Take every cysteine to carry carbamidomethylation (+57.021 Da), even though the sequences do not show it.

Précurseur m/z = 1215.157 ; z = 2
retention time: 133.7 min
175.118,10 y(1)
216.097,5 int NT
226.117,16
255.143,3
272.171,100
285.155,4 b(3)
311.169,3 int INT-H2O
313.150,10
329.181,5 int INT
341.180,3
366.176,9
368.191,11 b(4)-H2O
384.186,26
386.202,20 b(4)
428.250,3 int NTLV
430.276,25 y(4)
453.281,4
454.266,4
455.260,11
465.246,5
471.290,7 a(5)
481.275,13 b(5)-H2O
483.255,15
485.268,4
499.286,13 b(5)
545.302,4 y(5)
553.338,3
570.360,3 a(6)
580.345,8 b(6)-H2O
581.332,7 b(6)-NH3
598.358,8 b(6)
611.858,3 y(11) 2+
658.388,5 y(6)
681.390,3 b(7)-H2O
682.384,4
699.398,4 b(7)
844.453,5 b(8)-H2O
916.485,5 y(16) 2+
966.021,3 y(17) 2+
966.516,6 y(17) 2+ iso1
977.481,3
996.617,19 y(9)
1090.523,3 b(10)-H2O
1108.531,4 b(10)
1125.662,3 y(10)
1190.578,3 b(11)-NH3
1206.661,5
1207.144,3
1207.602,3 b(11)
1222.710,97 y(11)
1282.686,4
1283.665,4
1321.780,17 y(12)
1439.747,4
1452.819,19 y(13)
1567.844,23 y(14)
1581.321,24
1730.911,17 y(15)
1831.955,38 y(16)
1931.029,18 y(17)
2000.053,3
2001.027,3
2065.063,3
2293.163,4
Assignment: GINTLVTYDMVPEPKIIDAALR - 99%
Formula: C109H181N27O33S | Explained intensity: 62% | Organism: Homo sapiens

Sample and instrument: The study's record names Homo sapiens and Mus musculus. Digestion was done with trypsin. Acquisition was done on Q Exactive.